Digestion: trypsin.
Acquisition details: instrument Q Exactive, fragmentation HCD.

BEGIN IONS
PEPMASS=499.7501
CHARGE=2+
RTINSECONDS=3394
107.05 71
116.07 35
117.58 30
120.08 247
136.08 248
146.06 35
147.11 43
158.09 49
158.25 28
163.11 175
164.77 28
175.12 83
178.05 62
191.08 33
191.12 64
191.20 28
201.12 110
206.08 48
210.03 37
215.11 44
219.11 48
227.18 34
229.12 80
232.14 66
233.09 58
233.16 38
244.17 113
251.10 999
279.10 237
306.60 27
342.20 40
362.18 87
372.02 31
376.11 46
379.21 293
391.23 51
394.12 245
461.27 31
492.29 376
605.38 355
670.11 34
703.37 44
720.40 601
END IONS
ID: DYDLLFGR
Posterior probability: 0.99
Modified residues: none; Molecular formula: C46H67N11O14; Precursor error: -1.2 ppm; Intensity explained: 79%; Cleavages seen: 6 of 7; Order not shown by the fragments: D1-Y2
Annotation: 120.08 is immonium F, 136.08 is immonium Y, 158.09 is y1-NH3, 175.12 is y1, 201.12 is int(DL-CO), 215.11 is y2-NH3, 227.18 is int(LL), 229.12 is int(DL), 232.14 is y2, 251.10 is a2, 279.10 is b2, 342.20 is int(DLL), 362.18 is y3-NH3, 376.11 is b3-H2O, 379.21 is y3, 394.12 is b3, 492.29 is y4, 605.38 is y5, 703.37 is y6-NH3, 720.40 is y6